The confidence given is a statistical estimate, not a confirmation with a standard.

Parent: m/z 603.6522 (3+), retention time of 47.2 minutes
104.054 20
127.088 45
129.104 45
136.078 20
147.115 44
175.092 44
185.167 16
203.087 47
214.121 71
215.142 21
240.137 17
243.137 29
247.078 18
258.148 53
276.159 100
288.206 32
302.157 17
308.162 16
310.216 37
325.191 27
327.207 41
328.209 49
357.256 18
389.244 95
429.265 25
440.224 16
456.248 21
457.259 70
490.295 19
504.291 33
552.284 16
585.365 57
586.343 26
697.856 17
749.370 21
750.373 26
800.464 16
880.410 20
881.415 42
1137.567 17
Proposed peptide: AMVLTGVDLDENGHPIK
Chance of being right: 0.90
Calculated mass: 1807.9138 Da | Intensity explained: 20% | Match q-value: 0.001 | Observed mass: 1807.935 Da
Peaks accounted for:
mz,ion
104.05,imm. M
129.10,y1-H2O
147.12,y1
175.09,a2
203.09,b2
302.16,b3
357.26,y3
697.86,y13^2
1137.57,y10

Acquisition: Sample conditions: material: bacterial cells; medium: meat simulation medium; time: exponential growth phase. Cleavage enzyme: trypsin. MS instrument: Q Exactive HF-X | fragmentation: HCD.